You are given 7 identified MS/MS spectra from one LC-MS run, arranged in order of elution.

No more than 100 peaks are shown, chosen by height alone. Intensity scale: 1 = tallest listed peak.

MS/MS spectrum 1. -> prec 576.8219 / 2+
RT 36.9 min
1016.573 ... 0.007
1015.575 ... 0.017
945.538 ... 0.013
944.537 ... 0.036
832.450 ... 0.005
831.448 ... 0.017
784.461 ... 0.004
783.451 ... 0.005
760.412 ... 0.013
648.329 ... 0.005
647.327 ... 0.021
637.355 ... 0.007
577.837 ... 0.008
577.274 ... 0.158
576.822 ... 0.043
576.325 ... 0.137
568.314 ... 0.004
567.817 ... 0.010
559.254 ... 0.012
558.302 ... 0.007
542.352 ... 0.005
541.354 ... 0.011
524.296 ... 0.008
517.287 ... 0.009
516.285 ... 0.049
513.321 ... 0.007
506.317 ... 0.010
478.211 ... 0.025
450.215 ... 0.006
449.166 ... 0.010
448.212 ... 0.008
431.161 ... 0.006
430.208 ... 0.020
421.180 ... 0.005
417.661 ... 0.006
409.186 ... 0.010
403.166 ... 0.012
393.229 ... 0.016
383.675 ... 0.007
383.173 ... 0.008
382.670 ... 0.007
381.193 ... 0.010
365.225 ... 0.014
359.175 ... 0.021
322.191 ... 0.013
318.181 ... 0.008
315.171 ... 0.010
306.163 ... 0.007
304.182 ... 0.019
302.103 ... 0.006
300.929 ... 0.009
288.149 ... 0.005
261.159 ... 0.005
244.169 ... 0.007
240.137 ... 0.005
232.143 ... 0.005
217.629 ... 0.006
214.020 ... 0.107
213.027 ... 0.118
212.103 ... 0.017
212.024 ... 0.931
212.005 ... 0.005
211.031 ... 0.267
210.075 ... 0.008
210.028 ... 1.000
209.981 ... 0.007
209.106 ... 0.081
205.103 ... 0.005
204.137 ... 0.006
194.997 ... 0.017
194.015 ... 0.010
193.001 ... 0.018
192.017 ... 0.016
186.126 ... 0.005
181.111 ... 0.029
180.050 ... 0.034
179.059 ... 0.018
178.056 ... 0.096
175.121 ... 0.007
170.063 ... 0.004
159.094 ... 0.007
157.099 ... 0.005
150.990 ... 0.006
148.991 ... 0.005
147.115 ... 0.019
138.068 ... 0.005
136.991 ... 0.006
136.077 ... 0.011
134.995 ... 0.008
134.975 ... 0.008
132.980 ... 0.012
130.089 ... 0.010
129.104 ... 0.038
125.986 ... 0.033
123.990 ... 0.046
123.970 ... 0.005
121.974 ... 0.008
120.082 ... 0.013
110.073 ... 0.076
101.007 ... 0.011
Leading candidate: HALAIMPTGGGK 0.90
Calculated mass: 1151.6121 Da
Error: +14.9 ppm
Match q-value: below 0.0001
Order not fixed by the main ion series: P7-T8
Labelled peaks:
m/z 110.07: imm H
m/z 129.10: y1-18
m/z 130.09: y1-17
m/z 147.12: y1
m/z 181.11: a2
m/z 186.13: y2-18
m/z 204.14: y2
m/z 209.11: b2
m/z 261.16: y3
m/z 304.18: b3-18
m/z 318.18: y4
m/z 322.19: b3
m/z 393.23: b4
m/z 506.32: b5
m/z 516.29: y6
m/z 517.29: y6+i
m/z 567.82: precursor-18^2
m/z 568.31: precursor-18^2+i
m/z 576.82: precursor^2
m/z 637.36: b6
m/z 647.33: y7
m/z 648.33: y7+i
m/z 760.41: y8
m/z 831.45: y9
m/z 832.45: y9+i
m/z 944.54: y10
m/z 945.54: y10+i
m/z 1015.58: y11
m/z 1016.57: y11+i

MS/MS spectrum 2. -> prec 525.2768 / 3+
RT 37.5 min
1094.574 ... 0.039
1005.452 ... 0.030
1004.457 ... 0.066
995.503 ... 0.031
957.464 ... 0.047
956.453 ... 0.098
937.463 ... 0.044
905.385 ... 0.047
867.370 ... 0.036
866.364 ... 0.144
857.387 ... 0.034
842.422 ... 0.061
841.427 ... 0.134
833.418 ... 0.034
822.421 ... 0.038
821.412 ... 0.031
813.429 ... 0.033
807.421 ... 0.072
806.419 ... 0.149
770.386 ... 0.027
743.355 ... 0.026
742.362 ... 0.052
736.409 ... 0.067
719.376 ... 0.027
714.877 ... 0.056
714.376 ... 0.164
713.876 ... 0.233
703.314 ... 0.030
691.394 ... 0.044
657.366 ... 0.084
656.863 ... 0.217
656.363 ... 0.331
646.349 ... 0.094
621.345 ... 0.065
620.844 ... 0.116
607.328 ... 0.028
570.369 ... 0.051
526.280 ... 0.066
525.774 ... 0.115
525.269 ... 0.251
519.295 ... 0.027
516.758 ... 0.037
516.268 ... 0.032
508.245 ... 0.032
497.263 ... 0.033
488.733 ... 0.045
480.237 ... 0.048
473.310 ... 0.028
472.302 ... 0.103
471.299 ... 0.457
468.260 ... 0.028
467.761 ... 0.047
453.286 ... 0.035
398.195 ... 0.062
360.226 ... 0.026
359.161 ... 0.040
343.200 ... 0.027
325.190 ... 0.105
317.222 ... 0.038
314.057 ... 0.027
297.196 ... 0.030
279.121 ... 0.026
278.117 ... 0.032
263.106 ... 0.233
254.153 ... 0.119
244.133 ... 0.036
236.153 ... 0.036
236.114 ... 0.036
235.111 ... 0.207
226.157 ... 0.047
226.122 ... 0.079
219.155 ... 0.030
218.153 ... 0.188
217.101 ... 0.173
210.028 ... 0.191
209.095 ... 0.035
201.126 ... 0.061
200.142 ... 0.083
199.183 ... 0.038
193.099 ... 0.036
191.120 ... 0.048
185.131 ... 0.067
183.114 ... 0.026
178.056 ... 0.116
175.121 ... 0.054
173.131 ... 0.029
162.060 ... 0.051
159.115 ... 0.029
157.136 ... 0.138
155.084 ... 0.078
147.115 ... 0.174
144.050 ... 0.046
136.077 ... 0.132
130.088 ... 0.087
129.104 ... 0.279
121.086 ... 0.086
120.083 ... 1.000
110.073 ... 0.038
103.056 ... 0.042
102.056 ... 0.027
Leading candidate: FDAGERDNVVPGVAK 0.99
Calculated mass: 1572.7896 Da
Error: +12.0 ppm
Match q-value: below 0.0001
Order not fixed by the main ion series: G4-N8, P11-G12
Labelled peaks:
m/z 102.06: imm E
m/z 120.08: imm F
m/z 121.09: imm F+i
m/z 129.10: y1-18
m/z 130.09: y1-17
m/z 147.12: y1
m/z 155.08: internal-PG
m/z 159.12: y3^2
m/z 200.14: y2-18
m/z 201.13: y2-17
m/z 218.15: y2
m/z 219.16: y2+i
m/z 235.11: a2
m/z 236.11: a2+i
m/z 236.15: y5^2
m/z 254.15: internal-VPG
m/z 263.11: b2
m/z 317.22: y3
m/z 325.19: internal-PGVA
m/z 471.30: y5
m/z 472.30: y5+i
m/z 519.30: y10-17^2
m/z 570.37: y6
m/z 620.84: y12^2
m/z 621.35: y12^2+i
m/z 656.36: y13^2
m/z 656.86: y13^2+i
m/z 657.37: y13^2+2i
m/z 713.88: y14^2
m/z 714.38: y14^2+i
m/z 714.88: y14^2+2i
m/z 905.39: b8
m/z 1004.46: b9
m/z 1005.45: b9+i

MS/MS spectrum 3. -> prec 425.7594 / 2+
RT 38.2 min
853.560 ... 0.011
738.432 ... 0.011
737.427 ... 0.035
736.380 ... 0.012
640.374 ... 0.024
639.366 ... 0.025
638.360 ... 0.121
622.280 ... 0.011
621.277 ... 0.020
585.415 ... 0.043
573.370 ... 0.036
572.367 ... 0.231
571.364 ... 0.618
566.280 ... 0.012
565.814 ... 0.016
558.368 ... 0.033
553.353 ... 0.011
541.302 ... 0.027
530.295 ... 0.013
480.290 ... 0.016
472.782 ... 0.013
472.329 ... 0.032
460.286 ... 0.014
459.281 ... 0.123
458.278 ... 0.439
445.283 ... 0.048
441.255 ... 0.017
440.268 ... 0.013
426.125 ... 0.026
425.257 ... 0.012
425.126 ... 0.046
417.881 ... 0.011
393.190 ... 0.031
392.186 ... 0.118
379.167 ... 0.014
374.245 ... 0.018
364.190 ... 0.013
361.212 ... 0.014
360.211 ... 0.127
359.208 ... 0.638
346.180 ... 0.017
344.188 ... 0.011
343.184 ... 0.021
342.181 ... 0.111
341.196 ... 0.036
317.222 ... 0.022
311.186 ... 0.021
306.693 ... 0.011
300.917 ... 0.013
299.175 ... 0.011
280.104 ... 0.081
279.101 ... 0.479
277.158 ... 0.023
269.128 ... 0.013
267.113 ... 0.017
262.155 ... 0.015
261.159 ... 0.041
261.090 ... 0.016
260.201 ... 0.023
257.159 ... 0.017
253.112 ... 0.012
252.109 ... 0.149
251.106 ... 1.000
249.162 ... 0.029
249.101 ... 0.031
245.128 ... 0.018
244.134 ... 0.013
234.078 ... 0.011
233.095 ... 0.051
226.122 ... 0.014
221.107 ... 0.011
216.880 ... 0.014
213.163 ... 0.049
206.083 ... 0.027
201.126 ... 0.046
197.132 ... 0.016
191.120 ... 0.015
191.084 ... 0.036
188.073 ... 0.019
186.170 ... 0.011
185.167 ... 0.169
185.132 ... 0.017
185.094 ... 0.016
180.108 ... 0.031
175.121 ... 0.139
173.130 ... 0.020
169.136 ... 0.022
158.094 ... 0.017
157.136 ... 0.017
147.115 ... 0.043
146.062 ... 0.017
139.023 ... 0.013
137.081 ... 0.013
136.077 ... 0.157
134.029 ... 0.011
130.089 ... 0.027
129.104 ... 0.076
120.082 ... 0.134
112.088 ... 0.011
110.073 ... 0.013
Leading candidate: IVSAYGLK 0.90
Calculated mass: 849.4960 Da
Error: +9.7 ppm
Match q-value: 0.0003
Order not fixed by the main ion series: S3-A4
Labelled peaks:
m/z 129.10: y1-18
m/z 130.09: y1-17
m/z 136.08: imm Y
m/z 137.08: imm Y+i
m/z 147.12: y1
m/z 185.17: a2
m/z 186.17: a2+i
m/z 213.16: b2
m/z 260.20: y2
m/z 317.22: y3
m/z 480.29: y4
m/z 638.36: y6
m/z 639.37: y6+i
m/z 737.43: y7
m/z 738.43: y7+i

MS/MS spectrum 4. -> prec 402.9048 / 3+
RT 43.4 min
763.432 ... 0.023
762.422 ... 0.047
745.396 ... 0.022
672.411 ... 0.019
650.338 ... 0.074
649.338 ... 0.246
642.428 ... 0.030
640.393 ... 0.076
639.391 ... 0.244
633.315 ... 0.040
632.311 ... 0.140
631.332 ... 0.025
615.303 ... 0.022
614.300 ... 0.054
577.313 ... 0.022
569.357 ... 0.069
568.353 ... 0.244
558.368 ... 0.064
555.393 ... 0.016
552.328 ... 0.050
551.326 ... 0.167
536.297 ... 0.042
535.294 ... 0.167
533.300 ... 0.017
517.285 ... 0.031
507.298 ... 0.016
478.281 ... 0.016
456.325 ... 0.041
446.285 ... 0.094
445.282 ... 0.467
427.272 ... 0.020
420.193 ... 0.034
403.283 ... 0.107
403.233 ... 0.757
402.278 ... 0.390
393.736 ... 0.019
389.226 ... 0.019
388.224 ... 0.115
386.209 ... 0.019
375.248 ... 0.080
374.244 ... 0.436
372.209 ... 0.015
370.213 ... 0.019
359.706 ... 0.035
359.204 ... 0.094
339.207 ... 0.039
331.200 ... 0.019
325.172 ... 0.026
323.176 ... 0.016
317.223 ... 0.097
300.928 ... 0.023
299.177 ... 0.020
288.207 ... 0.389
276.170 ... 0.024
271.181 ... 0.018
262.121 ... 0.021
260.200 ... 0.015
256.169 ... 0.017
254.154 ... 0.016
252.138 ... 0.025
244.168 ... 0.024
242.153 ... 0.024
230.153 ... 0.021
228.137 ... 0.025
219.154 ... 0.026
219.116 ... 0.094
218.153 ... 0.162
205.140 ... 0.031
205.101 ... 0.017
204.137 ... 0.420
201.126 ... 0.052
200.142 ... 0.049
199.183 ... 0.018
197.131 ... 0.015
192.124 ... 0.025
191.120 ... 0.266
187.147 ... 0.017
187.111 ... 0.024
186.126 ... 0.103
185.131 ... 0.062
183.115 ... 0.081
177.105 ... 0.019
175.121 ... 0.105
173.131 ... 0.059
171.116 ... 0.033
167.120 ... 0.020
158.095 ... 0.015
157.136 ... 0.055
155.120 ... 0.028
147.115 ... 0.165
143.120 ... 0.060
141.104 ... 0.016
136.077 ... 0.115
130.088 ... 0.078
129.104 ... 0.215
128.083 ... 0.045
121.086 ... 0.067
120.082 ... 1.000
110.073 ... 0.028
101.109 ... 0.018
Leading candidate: KTTGFNIAGLGK 0.99
Calculated mass: 1205.6768 Da
Error: +13.0 ppm
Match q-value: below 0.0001
Order not fixed by the main ion series: K1-T2
Labelled peaks:
m/z 101.11: a1
m/z 120.08: imm F
m/z 121.09: imm F+i
m/z 129.10: y1-18
m/z 130.09: y1-17
m/z 143.12: internal-GL-28
m/z 147.12: y1
m/z 157.14: internal-IA-28
m/z 171.12: internal-GL
m/z 177.11: internal-GF-28
m/z 185.13: internal-IA
m/z 186.13: y2-18
m/z 187.11: y2-17
m/z 200.14: internal-NI-28
m/z 204.14: y2
m/z 205.10: internal-GF
m/z 205.14: y2+i
m/z 228.14: internal-NI
m/z 230.15: b2
m/z 242.15: internal-IAG
m/z 262.12: internal-FN
m/z 299.18: internal-NIA
m/z 317.22: y3
m/z 325.17: b6^2
m/z 331.20: b3
m/z 370.21: b4-18
m/z 374.24: y4
m/z 375.25: y4+i
m/z 388.22: b4
m/z 389.23: b4+i
m/z 420.19: internal-TGFN
m/z 445.28: y5
m/z 446.29: y5+i
m/z 507.30: a5
m/z 517.29: b5-18
m/z 535.29: b5
m/z 536.30: b5+i
m/z 558.37: y6
m/z 631.33: b6-18
m/z 632.31: b6-17
m/z 633.32: b6-17+i
m/z 649.34: b6
m/z 650.34: b6+i
m/z 672.41: y7
m/z 745.40: b7-17
m/z 762.42: b7

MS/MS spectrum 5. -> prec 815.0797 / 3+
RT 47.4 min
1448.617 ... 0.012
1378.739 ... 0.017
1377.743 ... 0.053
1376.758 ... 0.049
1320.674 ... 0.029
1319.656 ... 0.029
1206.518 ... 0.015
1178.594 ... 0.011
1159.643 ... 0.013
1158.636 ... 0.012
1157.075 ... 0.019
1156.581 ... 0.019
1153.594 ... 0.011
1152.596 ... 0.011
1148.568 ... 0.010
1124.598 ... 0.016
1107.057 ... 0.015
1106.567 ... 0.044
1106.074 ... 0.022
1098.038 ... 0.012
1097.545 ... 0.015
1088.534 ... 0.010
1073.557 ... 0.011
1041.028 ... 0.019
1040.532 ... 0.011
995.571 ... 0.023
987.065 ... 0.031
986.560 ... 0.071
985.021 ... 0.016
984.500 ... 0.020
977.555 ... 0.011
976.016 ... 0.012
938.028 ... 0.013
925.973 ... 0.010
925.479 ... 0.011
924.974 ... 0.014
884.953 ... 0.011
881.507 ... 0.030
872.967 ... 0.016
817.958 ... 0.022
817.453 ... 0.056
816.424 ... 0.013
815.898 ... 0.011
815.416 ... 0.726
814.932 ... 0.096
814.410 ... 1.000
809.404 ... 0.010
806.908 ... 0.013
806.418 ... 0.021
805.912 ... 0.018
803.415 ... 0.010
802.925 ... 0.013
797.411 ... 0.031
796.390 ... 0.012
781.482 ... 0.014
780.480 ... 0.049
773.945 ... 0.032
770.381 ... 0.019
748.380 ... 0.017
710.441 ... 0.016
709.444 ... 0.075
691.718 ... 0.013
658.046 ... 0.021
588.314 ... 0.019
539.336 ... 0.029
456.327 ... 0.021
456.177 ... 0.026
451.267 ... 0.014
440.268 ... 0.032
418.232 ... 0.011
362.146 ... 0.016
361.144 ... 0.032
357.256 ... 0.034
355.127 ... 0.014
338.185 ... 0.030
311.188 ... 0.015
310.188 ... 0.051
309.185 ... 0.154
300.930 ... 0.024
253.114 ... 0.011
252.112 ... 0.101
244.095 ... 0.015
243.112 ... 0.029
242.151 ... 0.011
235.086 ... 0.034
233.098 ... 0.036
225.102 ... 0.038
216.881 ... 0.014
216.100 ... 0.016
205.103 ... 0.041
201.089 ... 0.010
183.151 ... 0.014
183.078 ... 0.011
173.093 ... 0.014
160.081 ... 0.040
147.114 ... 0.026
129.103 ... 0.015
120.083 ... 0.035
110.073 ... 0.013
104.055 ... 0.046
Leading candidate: MTNESLYHTEIENTAGLVGHVK 0.99
Calculated mass: 2442.1849 Da
Error: +13.2 ppm
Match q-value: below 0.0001
Order not fixed by the main ion series: N3-E4, S5-Y7, H8-E10, G16-L17, G19-V21
Labelled peaks:
m/z 104.06: imm M
m/z 110.07: imm H
m/z 129.10: y1-18
m/z 147.11: y1
m/z 205.10: a2
m/z 233.10: b2
m/z 242.15: internal-AGL
m/z 440.27: y4
m/z 539.34: y5
m/z 709.44: y7
m/z 780.48: y8
m/z 781.48: y8+i
m/z 802.93: y15^2
m/z 809.40: precursor-17^3
m/z 881.51: y9
m/z 976.02: y18-17^2
m/z 977.56: y10-18
m/z 984.50: y18^2
m/z 995.57: y10
m/z 1040.53: y19-17^2
m/z 1041.03: y19-17^2+i
m/z 1097.55: y20-17^2
m/z 1098.04: y20-17^2+i
m/z 1106.07: y20^2
m/z 1106.57: y20^2+i
m/z 1124.60: y11
m/z 1156.58: y21^2
m/z 1157.08: y21^2+i
m/z 1206.52: b10
m/z 1448.62: b12

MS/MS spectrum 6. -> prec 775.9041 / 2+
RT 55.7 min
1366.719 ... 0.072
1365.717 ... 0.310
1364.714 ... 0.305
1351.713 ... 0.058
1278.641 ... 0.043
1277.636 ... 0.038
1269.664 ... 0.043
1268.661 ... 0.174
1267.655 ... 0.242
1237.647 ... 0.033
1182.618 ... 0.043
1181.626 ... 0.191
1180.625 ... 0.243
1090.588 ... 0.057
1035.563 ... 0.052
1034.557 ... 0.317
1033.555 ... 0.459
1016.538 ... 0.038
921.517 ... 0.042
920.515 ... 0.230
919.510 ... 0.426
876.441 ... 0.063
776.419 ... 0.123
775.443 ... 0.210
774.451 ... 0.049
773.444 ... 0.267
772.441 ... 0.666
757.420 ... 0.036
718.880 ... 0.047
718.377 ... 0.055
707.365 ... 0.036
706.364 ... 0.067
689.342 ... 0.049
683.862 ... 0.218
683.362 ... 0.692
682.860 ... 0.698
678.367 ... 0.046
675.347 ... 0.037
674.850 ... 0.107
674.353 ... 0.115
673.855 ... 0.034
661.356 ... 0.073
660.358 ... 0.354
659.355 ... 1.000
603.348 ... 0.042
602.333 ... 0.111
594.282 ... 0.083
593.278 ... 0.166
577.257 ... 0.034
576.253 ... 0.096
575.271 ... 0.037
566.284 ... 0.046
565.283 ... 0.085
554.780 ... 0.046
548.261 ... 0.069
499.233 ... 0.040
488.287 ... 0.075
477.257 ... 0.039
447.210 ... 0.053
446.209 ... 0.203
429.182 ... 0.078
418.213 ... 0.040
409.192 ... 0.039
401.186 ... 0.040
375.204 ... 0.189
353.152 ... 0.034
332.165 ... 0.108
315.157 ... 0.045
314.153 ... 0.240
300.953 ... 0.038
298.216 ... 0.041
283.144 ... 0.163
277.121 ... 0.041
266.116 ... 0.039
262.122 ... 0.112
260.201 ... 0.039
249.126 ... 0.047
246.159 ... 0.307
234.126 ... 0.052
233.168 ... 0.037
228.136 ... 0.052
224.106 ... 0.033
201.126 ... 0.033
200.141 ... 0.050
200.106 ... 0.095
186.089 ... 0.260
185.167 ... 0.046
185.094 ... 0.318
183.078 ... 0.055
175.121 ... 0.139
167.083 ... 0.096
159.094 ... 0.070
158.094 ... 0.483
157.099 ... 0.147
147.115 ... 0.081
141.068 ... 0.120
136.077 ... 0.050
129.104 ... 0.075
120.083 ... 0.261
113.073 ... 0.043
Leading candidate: NAPSFNFIGNIEAR isolated at M+1 0.90
Calculated mass: 1548.7685 Da
Order not fixed by the main ion series: none
Labelled peaks:
m/z 120.08: imm F
m/z 157.10: internal-PS-28
m/z 158.09: a2
m/z 167.08: internal-PS-18
m/z 175.12: y1
m/z 185.09: internal-PS
m/z 186.09: b2
m/z 200.14: internal-NI-28
m/z 228.14: internal-NI
m/z 234.13: internal-FN-28
m/z 246.16: y2
m/z 262.12: internal-FN
m/z 266.12: b3-17
m/z 283.14: b3
m/z 314.15: internal-PSF-18
m/z 315.16: internal-PSF-18+i
m/z 332.17: internal-PSF
m/z 353.15: b4-17
m/z 375.20: y3
m/z 409.19: internal-FNF
m/z 446.21: internal-PSFN
m/z 447.21: internal-PSFN+i
m/z 488.29: y4
m/z 499.23: b5-18
m/z 593.28: internal-PSFNF
m/z 594.28: internal-PSFNF+i
m/z 602.33: y5
m/z 659.36: y6
m/z 660.36: y6+i
m/z 661.36: y6+2i
m/z 673.86: y12-18^2
m/z 674.35: y12-17^2
m/z 674.85: y12-17^2+i
m/z 675.35: y12-17^2+2i
m/z 682.86: y12^2
m/z 683.36: y12^2+i
m/z 683.86: y12^2+2i
m/z 706.36: internal-PSFNFI
m/z 707.37: internal-PSFNFI+i
m/z 718.38: y13^2
m/z 718.88: y13^2+i
m/z 772.44: y7
m/z 773.44: y7+i
m/z 774.45: y7+2i
m/z 919.51: y8
m/z 920.52: y8+i
m/z 921.52: y8+2i
m/z 1016.54: y9-17
m/z 1033.56: y9
m/z 1034.56: y9+i
m/z 1035.56: y9+2i
m/z 1180.63: y10
m/z 1181.63: y10+i
m/z 1267.66: y11
m/z 1268.66: y11+i
m/z 1269.66: y11+2i
m/z 1364.71: y12
m/z 1365.72: y12+i
m/z 1366.72: y12+2i

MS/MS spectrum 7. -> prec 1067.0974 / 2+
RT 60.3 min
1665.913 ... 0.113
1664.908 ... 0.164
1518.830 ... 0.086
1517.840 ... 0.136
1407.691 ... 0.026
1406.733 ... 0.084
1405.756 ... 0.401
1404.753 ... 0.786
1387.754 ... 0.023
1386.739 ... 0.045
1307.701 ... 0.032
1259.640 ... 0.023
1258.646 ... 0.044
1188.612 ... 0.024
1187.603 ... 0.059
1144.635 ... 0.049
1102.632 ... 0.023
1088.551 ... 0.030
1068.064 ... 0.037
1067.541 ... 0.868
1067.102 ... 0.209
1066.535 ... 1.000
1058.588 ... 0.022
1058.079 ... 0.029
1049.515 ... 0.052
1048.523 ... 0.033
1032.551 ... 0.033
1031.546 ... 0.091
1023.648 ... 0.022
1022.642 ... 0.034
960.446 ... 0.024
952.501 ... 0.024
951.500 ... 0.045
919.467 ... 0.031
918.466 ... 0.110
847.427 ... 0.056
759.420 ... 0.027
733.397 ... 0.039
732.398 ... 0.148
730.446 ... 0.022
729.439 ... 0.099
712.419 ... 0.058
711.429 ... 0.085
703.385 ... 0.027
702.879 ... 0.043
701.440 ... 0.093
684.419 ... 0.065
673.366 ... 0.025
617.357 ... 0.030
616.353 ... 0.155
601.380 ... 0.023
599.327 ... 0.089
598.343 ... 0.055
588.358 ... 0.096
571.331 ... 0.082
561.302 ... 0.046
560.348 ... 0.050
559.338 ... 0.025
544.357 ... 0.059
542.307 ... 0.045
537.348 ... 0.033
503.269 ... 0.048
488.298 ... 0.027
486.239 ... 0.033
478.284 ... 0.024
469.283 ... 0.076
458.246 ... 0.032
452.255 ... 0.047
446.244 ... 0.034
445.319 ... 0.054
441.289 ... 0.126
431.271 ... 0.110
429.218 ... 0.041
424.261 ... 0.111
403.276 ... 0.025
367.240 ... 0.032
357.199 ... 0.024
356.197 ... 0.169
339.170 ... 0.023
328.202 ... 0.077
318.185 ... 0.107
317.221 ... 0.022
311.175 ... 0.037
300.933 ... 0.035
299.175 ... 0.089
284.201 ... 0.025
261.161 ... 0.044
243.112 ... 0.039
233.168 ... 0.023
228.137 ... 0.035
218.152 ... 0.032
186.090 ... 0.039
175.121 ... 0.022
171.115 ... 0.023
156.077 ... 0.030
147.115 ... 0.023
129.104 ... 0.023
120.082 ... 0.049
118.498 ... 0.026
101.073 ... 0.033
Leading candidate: IGQGIFLPYLLADGDDKVAK 0.99
Calculated mass: 2132.1518 Da
Error: +13.3 ppm
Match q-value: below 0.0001
Order not fixed by the main ion series: I1-G2, G14-D15
Labelled peaks:
m/z 101.07: imm Q
m/z 120.08: imm F
m/z 129.10: y1-18
m/z 147.12: y1
m/z 171.12: b2
m/z 186.09: internal-GQ
m/z 218.15: y2
m/z 233.17: internal-IF-28
m/z 243.11: internal-GQG
m/z 261.16: internal-IF
m/z 299.18: b3
m/z 317.22: y3
m/z 318.19: internal-GIF
m/z 328.20: a4
m/z 339.17: b4-17
m/z 356.20: b4
m/z 357.20: b4+i
m/z 431.27: internal-GIFL
m/z 441.29: a5
m/z 445.32: y4
m/z 446.24: internal-QGIF
m/z 452.26: b5-17
m/z 469.28: b5
m/z 560.35: y5
m/z 588.36: a6
m/z 598.34: b6-18
m/z 599.33: b6-17
m/z 616.35: b6
m/z 617.36: b6+i
m/z 673.37: internal-PYLLAD
m/z 701.44: a7
m/z 702.88: y13^2
m/z 703.39: y13^2+i
m/z 711.43: b7-18
m/z 712.42: b7-17
m/z 729.44: b7
m/z 730.45: b7+i
m/z 732.40: y7
m/z 733.40: y7+i
m/z 759.42: y14^2
m/z 847.43: y8
m/z 918.47: y9
m/z 919.47: y9+i
m/z 1031.55: y10
m/z 1032.55: y10+i
m/z 1067.10: precursor^2
m/z 1144.64: y11
m/z 1307.70: y12
m/z 1386.74: y13-18
m/z 1387.75: y13-18+i
m/z 1404.75: y13
m/z 1405.76: y13+i
m/z 1517.84: y14
m/z 1664.91: y15
m/z 1665.91: y15+i

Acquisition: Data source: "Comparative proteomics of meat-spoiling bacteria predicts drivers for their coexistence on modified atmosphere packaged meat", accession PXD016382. Sample details: material: bacterial cells; medium: meat simulation medium; time: exponential growth phase. The peptides come from proteins digested with trypsin. MS/MS on Q Exactive HF-X, fragmentation by HCD.